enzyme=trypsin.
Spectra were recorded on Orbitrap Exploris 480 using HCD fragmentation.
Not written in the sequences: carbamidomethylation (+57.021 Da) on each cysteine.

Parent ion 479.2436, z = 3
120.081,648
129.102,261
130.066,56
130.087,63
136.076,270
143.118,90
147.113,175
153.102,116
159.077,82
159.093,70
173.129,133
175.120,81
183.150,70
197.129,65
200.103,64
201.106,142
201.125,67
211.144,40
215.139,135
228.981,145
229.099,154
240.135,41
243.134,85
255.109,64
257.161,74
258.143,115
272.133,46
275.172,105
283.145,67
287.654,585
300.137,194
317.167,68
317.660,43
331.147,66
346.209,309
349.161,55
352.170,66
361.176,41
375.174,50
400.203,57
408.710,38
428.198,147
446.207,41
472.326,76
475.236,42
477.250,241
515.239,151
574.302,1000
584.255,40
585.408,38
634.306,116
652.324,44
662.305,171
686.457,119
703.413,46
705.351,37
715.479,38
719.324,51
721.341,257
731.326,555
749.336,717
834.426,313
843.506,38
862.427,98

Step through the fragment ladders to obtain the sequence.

The precursor, m/z 479.2436 with charge state 3+, has neutral mass 1434.709 Da.

Starting from water plus a proton (19.018), the y series reads from the C-terminus:
y1 147.113: +128.095 = K
y2 275.172: +128.059 = Q
y3 346.209: +71.037 = A
y4 477.250: +131.041 = M
y5 574.302: +97.052 = P
Intact peptide (MH+) less the final y ion: 861.41 = an unresolved gap

b series, read from the N-terminus, starting from a proton (1.007):
b2 272.133: +271.126 = a gap that fits D + R (order open)
b4 515.239: +243.106 = a gap that fits D + K, or G + W (order open)
b5 662.305: +147.066 = F
b6 749.336: +87.031 = S
b7 862.427: +113.091 = L/I

Partial sequence: (271.126 Da)(243.106 Da)FSLPMAQK. L is written for L/I.

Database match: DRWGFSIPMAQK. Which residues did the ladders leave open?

DR accounts for the 271.126 gap (calc. 271.128).
WG accounts for the 243.106 gap (calc. 243.101).
The whole peptide comes to 1434.708 Da, against 1434.709 measured.

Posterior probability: 99%
Identified fragments:
- 147.113: y_1
- 275.172: y_2
- 346.209: y_3
- 477.250: y_4
- 574.302: y_5
- 287.654: y_5(2+)
- 272.133: b_2
- 515.239: b_4
- 662.305: b_5
- 749.336: b_6
- 375.174: b_6(2+)
- 862.427: b_7
- 129.102: y_1-H2O
- 130.087: y_1-NH3
- 257.161: y_2-H2O
- 258.143: y_2-NH3
- 652.324: y_11-NH3(2+)
- 255.109: b_2-NH3
- 731.326: b_6-H2O
- 721.341: a_6
- 834.426: a_7
- 173.129: int(SI-CO)
- 183.150: int(IP-CO)
- 200.103: int(AQ)
- 201.106: int(PM-CO)
- 201.125: int(SI)
- 211.144: int(IP)
- 229.099: int(PM)
- 300.137: int(PMA)
- 428.198: int(PMAQ)
- 120.081: imm(F)
- 159.093: imm(W)